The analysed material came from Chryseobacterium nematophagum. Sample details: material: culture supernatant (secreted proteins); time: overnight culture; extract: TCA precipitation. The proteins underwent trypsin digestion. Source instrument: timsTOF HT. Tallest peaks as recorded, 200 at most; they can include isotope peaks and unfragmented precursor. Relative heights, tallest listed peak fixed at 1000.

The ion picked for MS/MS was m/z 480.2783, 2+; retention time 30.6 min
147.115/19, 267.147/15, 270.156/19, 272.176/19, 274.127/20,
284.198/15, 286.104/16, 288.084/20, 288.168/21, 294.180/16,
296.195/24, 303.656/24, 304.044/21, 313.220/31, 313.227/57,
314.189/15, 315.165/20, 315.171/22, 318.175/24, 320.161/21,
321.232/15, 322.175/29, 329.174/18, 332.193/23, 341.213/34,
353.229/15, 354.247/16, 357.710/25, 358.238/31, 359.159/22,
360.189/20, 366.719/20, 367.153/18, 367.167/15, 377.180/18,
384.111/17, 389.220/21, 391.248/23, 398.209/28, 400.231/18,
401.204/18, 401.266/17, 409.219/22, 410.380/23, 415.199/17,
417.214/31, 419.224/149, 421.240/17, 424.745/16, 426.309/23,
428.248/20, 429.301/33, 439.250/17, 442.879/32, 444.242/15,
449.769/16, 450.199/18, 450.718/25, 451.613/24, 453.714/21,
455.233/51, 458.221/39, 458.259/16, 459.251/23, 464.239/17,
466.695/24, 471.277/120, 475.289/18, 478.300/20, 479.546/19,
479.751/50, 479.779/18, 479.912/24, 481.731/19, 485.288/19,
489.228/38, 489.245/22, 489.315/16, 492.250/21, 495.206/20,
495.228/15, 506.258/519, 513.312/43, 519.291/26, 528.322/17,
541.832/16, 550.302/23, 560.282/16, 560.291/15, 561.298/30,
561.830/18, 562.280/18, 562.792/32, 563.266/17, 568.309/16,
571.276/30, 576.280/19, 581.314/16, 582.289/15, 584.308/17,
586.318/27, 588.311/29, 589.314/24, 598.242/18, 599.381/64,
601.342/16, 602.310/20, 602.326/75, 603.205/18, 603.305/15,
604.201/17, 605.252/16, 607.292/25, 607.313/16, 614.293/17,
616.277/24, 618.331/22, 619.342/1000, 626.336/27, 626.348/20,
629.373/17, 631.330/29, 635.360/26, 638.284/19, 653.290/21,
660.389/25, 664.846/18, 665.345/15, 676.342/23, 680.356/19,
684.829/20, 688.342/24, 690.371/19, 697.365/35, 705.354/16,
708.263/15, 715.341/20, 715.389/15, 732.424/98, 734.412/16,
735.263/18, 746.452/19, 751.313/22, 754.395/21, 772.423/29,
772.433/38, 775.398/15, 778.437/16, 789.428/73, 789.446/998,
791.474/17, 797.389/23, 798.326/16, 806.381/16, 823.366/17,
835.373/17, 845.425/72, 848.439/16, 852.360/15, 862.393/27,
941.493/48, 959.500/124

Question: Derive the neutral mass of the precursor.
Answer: The calculation (m/z − 1.00728) × 2 returns 958.542 Da.

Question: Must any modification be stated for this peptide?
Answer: No modification to report.

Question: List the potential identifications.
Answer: GIGILSSQGK
Confidence: 99%
Other contenders: none

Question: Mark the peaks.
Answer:
  147.115 y1
  284.198 int(IGI)
  315.165 y3-NH3
  332.193 y3
  341.213 b4
  357.710 y7-H2O(2+)
  366.719 y7(2+)
  419.224 y4
  471.277 precursor-H2O(2+)
  489.228 y5-NH3
  506.258 y5
  602.310 y6-NH3
  619.342 y6
  715.389 y7-NH3
  732.424 y7
  772.423 y8-NH3
  789.446 y8

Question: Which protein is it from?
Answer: PDZ domain-containing protein (D1631_01575, A0A3M7TCH8), residues 221 to 230 (other genes whose proteins hold it: 1).

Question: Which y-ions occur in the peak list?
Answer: y1, y3, y4, y5, y6, y7 and y8.

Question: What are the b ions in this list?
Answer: b4.

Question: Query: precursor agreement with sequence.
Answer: We calculate m/z 480.2796, so the error is -2.8 ppm.